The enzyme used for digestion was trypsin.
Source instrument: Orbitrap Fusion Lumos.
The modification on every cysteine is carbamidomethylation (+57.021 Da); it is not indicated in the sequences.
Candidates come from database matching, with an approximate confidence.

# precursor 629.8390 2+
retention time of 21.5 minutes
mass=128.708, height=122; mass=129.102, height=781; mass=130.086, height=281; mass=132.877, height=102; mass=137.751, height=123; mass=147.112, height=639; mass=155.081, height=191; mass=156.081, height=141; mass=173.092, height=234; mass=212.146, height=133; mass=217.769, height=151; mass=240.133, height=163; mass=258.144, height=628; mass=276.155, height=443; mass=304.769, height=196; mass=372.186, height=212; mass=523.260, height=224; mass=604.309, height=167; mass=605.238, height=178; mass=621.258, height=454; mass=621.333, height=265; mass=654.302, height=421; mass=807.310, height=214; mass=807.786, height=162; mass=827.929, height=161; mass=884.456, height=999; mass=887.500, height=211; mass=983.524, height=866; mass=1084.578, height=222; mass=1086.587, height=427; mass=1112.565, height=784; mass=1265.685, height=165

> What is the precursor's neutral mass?
In daltons, 1257.663, from (m/z − 1.00728) × 2.

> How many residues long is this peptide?
A total of 11 residues.

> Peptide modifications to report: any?
No, none to report.

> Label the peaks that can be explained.
y1 +K (147.112); y2 +E (276.155); y7 (887.500); y9 +AQ (1086.587); b2 +AT (173.092); b4 +AQ (372.186); b8 (884.456); b9 +V (983.524); b10 +E (1112.565); y1-H2O (129.102); y1-NH3 (130.086); y2-H2O (258.144); b2-H2O (155.081); a10 (1084.578)

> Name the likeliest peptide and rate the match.
- ATAQLRNEVEK (confidence 99%)

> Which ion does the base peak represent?
The identity of the m/z 884.456 peak is b8: the first 8 residues (ATAQLRNE), charge 1+.

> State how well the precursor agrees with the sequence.
The calculated m/z comes out at 629.8411, for an error of -3.4 ppm.

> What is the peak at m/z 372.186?
Ion: b4. m/z: 372.186. Corresponds to the first 4 residues (ATAQ), charge 1+.

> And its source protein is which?
DUF2723 domain-containing protein (Fjoh_1626, A5FJG8), residues 454 to 464.